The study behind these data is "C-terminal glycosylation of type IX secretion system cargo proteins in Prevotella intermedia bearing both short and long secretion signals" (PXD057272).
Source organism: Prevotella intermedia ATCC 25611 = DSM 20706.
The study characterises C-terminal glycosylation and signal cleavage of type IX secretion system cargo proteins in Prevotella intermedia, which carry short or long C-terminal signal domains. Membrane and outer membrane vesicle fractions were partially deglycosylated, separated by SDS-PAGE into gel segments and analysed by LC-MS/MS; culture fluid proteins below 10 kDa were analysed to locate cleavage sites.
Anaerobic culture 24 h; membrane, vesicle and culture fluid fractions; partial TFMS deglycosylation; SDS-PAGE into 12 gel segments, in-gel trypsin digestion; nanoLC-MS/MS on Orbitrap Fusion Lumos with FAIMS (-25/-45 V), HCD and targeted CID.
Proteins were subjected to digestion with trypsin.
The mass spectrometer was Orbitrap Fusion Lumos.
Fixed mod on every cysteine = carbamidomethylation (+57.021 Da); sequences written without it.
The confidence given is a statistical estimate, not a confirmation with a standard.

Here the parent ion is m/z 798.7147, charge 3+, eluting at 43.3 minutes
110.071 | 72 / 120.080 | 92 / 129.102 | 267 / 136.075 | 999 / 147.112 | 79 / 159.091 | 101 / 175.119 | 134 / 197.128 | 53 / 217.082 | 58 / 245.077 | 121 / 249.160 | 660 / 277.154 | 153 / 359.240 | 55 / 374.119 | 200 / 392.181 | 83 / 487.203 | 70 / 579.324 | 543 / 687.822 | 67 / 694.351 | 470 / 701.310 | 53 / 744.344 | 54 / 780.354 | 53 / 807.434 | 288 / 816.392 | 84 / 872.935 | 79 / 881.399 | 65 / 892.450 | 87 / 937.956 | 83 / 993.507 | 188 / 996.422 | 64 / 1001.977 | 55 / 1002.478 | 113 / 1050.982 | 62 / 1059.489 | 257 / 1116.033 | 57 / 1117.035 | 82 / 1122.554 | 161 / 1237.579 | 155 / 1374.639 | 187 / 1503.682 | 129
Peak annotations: 175.119: y1; 359.240: y3; 579.324: y5; 694.351: y6; 807.434: y7; 993.507: y8; 1122.554: y9; 1237.579: y10; 1374.639: y11; 687.822: y11^2; 1503.682: y12; 816.392: y13^2; 872.935: y14^2; 1001.977: y16^2; 1059.489: y17^2; 1116.033: y18^2; 277.154: b2; 392.181: b3; 701.310: b11^2; 1050.982: y17-17^2; 1002.478: b8-18; 249.160: a2; 217.082: DE-28 internal; 245.077: DE internal; 374.119: DEE internal; 487.203: LDEE internal; 110.071: imm(H); 136.075: imm(Y); 159.091: imm(W)
Ranking:
1) YLDEELKEHDEWIDGYLAR - 0.99
Modifications: none
Molecular formula: C108H156N26O36
Theoretical neutral mass: 2393.1176 Da
Error: +2.0 ppm
Explained intensity: 85%
Bonds covered: 15 of 18
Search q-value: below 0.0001
Protein's organism: Prevotella intermedia
Measured neutral mass: 2393.122 Da
Order taken from the database: G15-Y16, L17-A18